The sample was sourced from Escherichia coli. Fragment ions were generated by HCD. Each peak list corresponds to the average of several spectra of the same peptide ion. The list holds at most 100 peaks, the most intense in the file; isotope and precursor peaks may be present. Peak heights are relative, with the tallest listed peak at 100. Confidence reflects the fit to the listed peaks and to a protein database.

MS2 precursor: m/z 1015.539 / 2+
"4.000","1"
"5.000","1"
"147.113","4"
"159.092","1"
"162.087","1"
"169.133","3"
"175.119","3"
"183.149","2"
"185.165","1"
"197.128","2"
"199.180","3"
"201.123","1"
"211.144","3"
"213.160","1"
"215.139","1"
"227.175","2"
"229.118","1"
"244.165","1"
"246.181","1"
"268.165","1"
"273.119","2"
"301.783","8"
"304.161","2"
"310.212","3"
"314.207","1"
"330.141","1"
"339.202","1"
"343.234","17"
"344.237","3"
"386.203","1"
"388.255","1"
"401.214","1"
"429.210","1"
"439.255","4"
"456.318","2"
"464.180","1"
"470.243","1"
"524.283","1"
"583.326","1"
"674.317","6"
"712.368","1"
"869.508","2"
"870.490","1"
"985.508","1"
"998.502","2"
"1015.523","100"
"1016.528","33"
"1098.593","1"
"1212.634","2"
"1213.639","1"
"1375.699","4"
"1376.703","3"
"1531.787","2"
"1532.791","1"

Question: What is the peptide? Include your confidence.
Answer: ILSGQGVYNLDNNWIPVK (confidence 0.99)

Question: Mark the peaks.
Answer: 343.23 -> y3, 1375.70 -> y11, 147.11 -> y1, 199.18 -> a2, 211.14 -> int. IP, 310.21 -> int. IPV, 1376.70 -> y11 iso1, 169.13 -> int. PV-CO, 344.24 -> y3 iso1, 227.18 -> b2, 197.13 -> int. PV, 456.32 -> y4, 183.15 -> int. IP-CO, 1531.79 -> y13, 273.12 -> int. SGQ, 1212.63 -> y10, 985.51 -> y8, 229.12 -> int. LD, 1532.79 -> y13 iso1, 386.20 -> int. LSGQ, 201.12 -> int. LS, 314.21 -> b3, 159.09 -> immonium W, 330.14 -> int. SGQG, 246.18 -> y2, 870.49 -> y7, 1098.59 -> y9, 1213.64 -> y10 iso1

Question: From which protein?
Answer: (S)-ureidoglycine aminohydrolase (allE, P75713), residues 206 to 223.

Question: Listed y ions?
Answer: y1, y2, y3, y4, y7, y8, y9, y10, y11 and y13.

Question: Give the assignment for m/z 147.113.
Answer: m/z 147.113 = y1; the last residue (K), charge 1+.